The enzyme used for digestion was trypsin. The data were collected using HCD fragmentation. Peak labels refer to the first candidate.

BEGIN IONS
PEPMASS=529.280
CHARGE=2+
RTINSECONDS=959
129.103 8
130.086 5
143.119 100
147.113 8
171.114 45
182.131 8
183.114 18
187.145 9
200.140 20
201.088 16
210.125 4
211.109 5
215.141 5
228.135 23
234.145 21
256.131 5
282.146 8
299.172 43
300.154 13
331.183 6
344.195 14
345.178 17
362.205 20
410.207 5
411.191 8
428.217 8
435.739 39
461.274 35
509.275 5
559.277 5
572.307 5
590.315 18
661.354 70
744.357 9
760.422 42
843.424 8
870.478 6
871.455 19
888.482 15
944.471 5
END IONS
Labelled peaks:
y1-H2O 129.103
y1-NH3 130.086
y1 147.113
a2 187.145
b2 215.141
y5 559.277
y7 744.357
y8 843.424
y9 944.471
Sequences that fit:
* ITVGQGPEEK, probability 0.90
Monoisotopic mass: 1056.5451 Da | Explained intensity: 8% | Residues the ladder does not order: G4-Q5, G6-E9